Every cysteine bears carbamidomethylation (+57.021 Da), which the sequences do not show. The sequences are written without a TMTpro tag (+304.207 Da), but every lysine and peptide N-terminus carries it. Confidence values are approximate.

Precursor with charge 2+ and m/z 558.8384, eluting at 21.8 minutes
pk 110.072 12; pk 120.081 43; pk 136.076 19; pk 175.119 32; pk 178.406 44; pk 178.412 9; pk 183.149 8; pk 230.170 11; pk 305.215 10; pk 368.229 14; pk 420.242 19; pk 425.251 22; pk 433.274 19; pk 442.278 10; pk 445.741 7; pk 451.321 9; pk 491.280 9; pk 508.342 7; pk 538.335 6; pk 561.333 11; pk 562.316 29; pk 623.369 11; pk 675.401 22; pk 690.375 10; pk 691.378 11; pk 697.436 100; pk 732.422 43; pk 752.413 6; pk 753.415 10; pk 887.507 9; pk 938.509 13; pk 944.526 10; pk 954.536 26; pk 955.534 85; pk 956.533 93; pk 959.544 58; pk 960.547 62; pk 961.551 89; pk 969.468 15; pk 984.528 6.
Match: DAALGPIR (prob. 0.99)
Molecular formula: C43[13C]7H86N12[15N]2O14
Theoretical neutral mass: 1115.6623 Da
Matched intensity: 31%
Backbone bonds with an ion: 6 of 7
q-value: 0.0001
Species: Homo sapiens
Neutral mass: 1115.662 Da
Annotation: y1 175.119, y4 442.278, y7 697.436, b1 420.242, b2 491.280, b3 562.316, b4 675.401, b5 732.422, y3-NH3 368.229, y4-NH3 425.251, y5-NH3 538.335, cleaved tag 305.215

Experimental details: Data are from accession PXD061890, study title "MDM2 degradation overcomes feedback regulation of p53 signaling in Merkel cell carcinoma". Sample origin: Homo sapiens. Proteins were proteolysed with trypsin. Tandem mass spectra were obtained on Orbitrap Fusion Lumos by means of HCD fragmentation.